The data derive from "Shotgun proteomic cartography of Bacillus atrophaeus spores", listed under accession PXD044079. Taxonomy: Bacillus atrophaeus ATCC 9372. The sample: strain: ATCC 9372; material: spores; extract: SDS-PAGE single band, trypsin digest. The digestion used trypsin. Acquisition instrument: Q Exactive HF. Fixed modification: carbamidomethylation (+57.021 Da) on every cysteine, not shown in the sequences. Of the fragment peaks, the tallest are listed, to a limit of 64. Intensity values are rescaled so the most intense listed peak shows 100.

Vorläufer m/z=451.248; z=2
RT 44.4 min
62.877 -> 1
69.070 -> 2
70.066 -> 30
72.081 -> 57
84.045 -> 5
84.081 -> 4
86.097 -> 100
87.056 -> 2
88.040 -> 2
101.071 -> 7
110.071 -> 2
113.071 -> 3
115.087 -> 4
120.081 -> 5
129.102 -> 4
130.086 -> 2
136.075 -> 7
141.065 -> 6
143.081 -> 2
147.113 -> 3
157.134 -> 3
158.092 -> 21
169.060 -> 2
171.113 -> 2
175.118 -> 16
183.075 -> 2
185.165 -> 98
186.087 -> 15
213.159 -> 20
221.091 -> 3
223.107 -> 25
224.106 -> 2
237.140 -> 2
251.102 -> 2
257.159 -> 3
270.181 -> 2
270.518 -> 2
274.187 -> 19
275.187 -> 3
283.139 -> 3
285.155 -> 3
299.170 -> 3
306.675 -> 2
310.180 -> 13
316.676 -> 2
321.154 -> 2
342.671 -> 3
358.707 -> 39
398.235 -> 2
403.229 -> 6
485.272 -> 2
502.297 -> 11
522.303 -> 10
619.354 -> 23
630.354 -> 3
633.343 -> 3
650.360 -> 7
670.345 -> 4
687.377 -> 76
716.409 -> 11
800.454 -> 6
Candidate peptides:
1. NAPPYAIR	0.98
Modified residues: none
Formula: C41H64N12O11
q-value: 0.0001
Protein: Lysophospholipase (BATR1942_20770, A0ABN3ZIE5)
Observed mass: 900.481 Da
Ion assignments: immonium P at 70.066, immonium L/I at 86.097, a1 at 87.056, immonium Y at 136.075, a2 at 158.092, b2-NH3 at 169.060, y1 at 175.118, b2 at 186.087, b3 at 283.139, y5(2+) at 310.180, y6(2+) at 358.707, y4 at 522.303, y5 at 619.354, y6 at 716.409
Probable co-eluting peptide: VIGQVEVR (2+, m/z 450.27): b2 at 213.159, b3 at 270.181, y2 at 274.187, b4 at 398.235, y3 at 403.229, y4 at 502.297, y5 at 630.354, y6 at 687.377